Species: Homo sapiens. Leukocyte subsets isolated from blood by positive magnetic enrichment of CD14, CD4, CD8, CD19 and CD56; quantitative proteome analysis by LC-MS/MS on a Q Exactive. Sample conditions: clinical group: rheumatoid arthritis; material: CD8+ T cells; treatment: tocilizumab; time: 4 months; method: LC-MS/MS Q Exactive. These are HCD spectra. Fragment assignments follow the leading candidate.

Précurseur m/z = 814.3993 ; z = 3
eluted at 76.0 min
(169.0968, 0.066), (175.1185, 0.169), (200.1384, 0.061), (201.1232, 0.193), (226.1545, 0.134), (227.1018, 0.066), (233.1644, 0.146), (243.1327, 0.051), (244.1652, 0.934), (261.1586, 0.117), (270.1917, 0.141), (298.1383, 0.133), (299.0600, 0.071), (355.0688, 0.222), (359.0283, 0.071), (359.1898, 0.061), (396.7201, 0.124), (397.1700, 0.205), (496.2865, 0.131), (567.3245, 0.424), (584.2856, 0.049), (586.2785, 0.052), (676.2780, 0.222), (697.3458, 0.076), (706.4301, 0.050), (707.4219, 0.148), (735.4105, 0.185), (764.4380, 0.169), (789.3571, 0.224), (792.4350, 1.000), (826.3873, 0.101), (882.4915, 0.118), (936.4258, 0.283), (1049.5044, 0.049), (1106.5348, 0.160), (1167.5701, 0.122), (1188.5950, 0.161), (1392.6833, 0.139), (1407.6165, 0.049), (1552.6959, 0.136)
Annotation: int AP at 169.0968; b3-H2O++ at 175.1185; int LS at 201.1232; y2-H2O at 226.1545; int PE at 227.1018; int LF-CO at 233.1644; y2 at 244.1652; int LF at 261.1586; b2 at 270.1917; int PEA at 298.1383; y3 at 359.1898; b8++ at 396.7201; int PPSD at 397.1700; b4 at 496.2865; b5 at 567.3245; y6 at 676.2780; a7 at 707.4219; b7 at 735.4105; a8 at 764.4380; y7 at 789.3571; b8 at 792.4350; y8 at 936.4258; y9 at 1049.5044; y10 at 1106.5348; b12 at 1188.5950; b14 at 1392.6833; y14 at 1552.6959
Plausible peptides:
1. RIPEAPAGPPSDFGLFLSDDDPK	0.99
Modifications: none; Error: -6.1 ppm; Matched intensity: 84%; Protein match: Talin-1 (TLN1, Q9Y490); Species: Homo sapiens; Measured neutral mass: 2440.176 Da; Order not shown by the fragments: R1-I2, P3-E4, P6-A7, P10-D12, S18-D20, P22-K23